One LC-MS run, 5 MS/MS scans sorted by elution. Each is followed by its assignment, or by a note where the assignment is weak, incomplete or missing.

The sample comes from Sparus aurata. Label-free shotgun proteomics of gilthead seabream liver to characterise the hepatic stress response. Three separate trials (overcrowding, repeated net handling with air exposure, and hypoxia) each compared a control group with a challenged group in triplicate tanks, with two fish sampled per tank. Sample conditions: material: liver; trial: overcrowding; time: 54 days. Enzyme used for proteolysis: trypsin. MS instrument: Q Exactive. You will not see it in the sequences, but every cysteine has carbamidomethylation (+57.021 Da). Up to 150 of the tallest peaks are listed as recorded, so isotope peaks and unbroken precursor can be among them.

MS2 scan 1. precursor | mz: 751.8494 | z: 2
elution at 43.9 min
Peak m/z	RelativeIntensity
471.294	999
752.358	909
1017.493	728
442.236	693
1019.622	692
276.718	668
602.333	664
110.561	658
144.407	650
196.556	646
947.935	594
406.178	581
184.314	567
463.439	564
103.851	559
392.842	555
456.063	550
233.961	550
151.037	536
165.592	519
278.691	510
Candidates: {"GGQDGAAASGEMPNLK": "60%"}
Observed mass: 1501.684 Da
Peaks accounted for: 471.294 is y4+ | 602.333 is y5+ | 1017.493 is y10+

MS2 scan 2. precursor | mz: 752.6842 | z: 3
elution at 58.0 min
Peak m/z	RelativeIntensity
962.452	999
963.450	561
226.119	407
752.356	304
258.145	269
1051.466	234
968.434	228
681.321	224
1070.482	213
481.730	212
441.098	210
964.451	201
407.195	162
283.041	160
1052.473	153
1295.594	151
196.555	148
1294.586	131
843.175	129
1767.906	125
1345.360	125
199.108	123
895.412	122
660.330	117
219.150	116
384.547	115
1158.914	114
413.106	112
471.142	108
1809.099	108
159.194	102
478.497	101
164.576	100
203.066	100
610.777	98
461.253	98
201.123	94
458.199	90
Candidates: {"SDEVLHASETPQPEETVMEK": "90%"}
Modified residues: none | Chemical formula: C94H150N24O38S | Precursor error: +2.0 ppm | Organism: Sparus aurata | Observed mass: 2255.031 Da | Order taken from the database: S1-D2, E3-H6, A7-E9, T10-Q12, P13-V17, M18-K20
Peaks accounted for: 199.108 is internal TP | 201.123 is internal TV | 203.066 is b2+ | 226.119 is internal PQ | 258.145 is y2-H2O+ | 407.195 is y3+ | 481.730 is y8++ | 681.321 is b6+ | 962.452 is y8+ | 963.450 is y8+ iso1 | 964.451 is y8+ iso2 | 968.434 is b9+ | 1051.466 is b10-H2O+ | 1052.473 is b10-H2O+ iso1 | 1294.586 is b12+ | 1295.594 is b12+ iso1

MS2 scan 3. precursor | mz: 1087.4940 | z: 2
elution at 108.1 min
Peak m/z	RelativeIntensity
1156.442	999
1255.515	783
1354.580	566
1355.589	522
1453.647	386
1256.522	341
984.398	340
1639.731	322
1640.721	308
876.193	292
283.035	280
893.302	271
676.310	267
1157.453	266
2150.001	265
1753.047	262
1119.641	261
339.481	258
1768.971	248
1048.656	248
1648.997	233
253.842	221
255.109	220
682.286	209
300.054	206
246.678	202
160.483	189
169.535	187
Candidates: {"ANSVYWVVVGDDNYGEGSSR": "90%"}
Modified residues: none | Chemical formula: C94H136N26O34 | Precursor error: +1.0 ppm | Organism: Sparus aurata | Observed mass: 2172.973 Da | Order taken from the database: A1-W6, G10-D11, D12-G15, E16-R20
Peaks accounted for: 255.109 is b3-H2O+ | 984.398 is y9+ | 1156.442 is y11+ | 1157.453 is y11+ iso1 | 1255.515 is y12+ | 1256.522 is y12+ iso1 | 1354.580 is y13+ | 1355.589 is y13+ iso1 | 1453.647 is y14+ | 1639.731 is b15+ | 1640.721 is b15+ iso1

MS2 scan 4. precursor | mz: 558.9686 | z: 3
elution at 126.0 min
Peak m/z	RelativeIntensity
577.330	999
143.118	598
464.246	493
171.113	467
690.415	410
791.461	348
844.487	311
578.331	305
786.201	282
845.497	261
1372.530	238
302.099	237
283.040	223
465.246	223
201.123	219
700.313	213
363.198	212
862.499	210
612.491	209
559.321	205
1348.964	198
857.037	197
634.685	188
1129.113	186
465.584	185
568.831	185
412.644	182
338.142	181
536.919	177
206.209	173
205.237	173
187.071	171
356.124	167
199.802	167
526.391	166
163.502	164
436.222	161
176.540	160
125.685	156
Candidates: {"AVEVDGELATILTSTR": "99%"}
Modified residues: none | Chemical formula: C71H123N19O27 | Precursor error: +0.2 ppm | Organism: Sparus aurata | Observed mass: 1673.884 Da | Order taken from the database: A1-V2, E3-E7, S14-R16
Peaks accounted for: 143.118 is a2+ | 171.113 is b2+ | 187.071 is internal GE | 302.099 is internal DGE | 363.198 is y3+ | 464.246 is y4+ | 465.246 is y4+ iso1 | 577.330 is y5+ | 578.331 is y5+ iso1 | 690.415 is y6+ | 700.313 is b7+ | 791.461 is y7+ | 844.487 is y8-H2O+ | 845.497 is y8-H2O+ iso1 | 862.499 is y8+

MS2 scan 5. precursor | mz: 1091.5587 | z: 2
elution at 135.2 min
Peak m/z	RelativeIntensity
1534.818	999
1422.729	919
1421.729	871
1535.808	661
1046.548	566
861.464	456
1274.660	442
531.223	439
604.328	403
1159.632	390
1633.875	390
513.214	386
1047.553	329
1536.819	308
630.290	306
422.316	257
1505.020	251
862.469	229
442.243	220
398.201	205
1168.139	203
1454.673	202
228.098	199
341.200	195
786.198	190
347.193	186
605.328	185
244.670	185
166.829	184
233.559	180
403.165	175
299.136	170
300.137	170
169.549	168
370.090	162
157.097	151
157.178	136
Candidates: {"TMSTGAVIFDLNAGSLSAVAEK": "90%"}
Modified residues: none | Chemical formula: C94H156N24O33S | Precursor error: +1.9 ppm | Organism: Sparus aurata | Observed mass: 2181.103 Da | Order taken from the database: T1-A6, N12-A13, G14-L16, S17-V19, A20-K22
Peaks accounted for: 347.193 is y3+ | 403.165 is b4-H2O+ | 531.223 is b6-H2O+ | 604.328 is y6+ | 605.328 is y6+ iso1 | 630.290 is b7-H2O+ | 861.464 is y9+ | 862.469 is y9+ iso1 | 1046.548 is y11+ | 1047.553 is y11+ iso1 | 1159.632 is y12+ | 1274.660 is y13+ | 1421.729 is y14+ | 1422.729 is y14+ iso1 | 1534.818 is y15+ | 1633.875 is y16+